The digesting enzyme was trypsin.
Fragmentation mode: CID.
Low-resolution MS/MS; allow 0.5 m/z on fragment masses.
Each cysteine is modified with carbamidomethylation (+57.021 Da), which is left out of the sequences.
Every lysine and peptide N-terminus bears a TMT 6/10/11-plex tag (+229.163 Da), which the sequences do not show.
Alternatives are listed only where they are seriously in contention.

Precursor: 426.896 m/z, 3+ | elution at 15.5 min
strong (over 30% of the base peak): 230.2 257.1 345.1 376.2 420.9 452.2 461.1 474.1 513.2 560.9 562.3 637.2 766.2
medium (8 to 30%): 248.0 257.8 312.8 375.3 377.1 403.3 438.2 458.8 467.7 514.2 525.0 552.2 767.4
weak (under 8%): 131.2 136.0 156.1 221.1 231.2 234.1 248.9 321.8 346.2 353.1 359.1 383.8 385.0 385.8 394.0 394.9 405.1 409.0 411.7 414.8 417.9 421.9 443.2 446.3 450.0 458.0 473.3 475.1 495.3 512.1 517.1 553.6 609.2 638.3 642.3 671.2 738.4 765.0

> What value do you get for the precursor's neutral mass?
The calculation (m/z − 1.00728) × 3 returns 1277.666 Da.

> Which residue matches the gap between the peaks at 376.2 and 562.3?
Observed difference: 186.1. Matching residue: tryptophan (W). Residue mass: 186.1.

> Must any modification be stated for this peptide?
No, none to report.

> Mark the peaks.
{"345.1": "b1", "376.2": "y1", "377.1": "y1 M+1", "403.3": "y5++", "420.9": "p-H2O+++", "446.3": "a2", "452.2": "b6++", "458.8": "y6-H2O++", "467.7": "y6++", "474.1": "b2", "475.1": "b2 M+1", "562.3": "y2"}

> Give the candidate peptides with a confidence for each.
DEEGGWK
Confidence: highly likely
Runners-up: none

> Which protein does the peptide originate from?
Geminin coiled-coil domain-containing protein 1 (GMNC, A6NCL1, Homo sapiens), residues 320 to 326; it is shared, with other genes numbering 1.